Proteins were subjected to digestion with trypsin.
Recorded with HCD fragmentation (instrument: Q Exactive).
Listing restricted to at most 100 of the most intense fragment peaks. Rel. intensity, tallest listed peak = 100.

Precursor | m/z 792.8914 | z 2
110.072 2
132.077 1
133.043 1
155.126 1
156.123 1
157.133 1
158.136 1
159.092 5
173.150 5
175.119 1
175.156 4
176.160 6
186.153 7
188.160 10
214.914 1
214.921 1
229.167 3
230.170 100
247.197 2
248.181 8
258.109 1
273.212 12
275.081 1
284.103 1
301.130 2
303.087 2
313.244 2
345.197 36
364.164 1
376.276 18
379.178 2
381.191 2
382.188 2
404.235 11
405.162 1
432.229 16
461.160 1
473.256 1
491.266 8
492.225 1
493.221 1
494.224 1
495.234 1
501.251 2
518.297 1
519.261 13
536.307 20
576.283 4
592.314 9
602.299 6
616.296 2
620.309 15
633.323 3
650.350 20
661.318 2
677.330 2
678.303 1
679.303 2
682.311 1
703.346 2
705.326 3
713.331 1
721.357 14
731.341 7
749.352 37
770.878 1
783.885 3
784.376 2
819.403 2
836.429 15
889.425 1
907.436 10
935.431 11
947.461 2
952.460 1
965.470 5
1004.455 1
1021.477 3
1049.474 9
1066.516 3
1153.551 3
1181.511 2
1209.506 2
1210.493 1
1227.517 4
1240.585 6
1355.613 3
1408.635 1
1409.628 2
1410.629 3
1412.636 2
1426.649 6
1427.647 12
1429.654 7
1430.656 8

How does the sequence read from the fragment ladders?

Precursor record: m/z 792.8914 | charge 2+ | neutral mass 1583.768 Da.

y series read C-terminus first; origin at water plus a proton (19.018):
y1 376.276: +357.258 = K(+229.16)
y2 536.307: +160.031 = C(+57.02)
y3 650.350: +114.043 = N
y4 836.429: +186.079 = W
y5 965.470: +129.041 = E
y6 1066.516: +101.046 = T
y7 1153.551: +87.035 = S
y8 1240.585: +87.034 = S
Difference between MH+ and the last y ion: 344.19 = D with the terminal +229.16

b ions: N-terminus first, starting mass one proton (1.007):
b1 345.197: +344.190 = D with the terminal +229.16
b2 432.229: +87.032 = S
b3 519.261: +87.032 = S
b4 620.309: +101.048 = T
b5 749.352: +129.043 = E
b6 935.431: +186.079 = W
b7 1049.474: +114.043 = N
b8 1209.506: +160.032 = C(+57.02)
Interval from the last b ion to the full peptide (MH+ less H2O): 357.26 = K(+229.16)

It matches [+229.1629]-DSSTEWNC[+57.0215]K[+229.1629], which is 1583.766 Da by calculation.

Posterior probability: 99%
What each peak is: 133.043 C(cam) immonium | 159.092 W immonium | 230.170 cleaved tag | 275.081 int(NC[+57.0215]) | 301.130 int(WN) | 345.197 b1 | 376.276 y1 | 404.235 a2 | 405.162 int(SSTE) | 432.229 b2 | 461.160 int(WNC[+57.0215]) | 491.266 a3 | 501.251 b3-H2O | 518.297 y2-H2O | 519.261 b3 | 536.307 y2 | 592.314 a4 | 602.299 b4-H2O | 620.309 b4 | 633.323 y3-NH3 | 650.350 y3 | 721.357 a5 | 731.341 b5-H2O | 749.352 b5 | 783.885 prec-H2O++ | 784.376 prec-NH3++ | 819.403 y4-NH3 | 836.429 y4 | 907.436 a6 | 935.431 b6 | 947.461 y5-H2O | 965.470 y5 | 1021.477 a7 | 1049.474 b7 | 1066.516 y6 | 1153.551 y7 | 1181.511 a8 | 1209.506 b8 | 1240.585 y8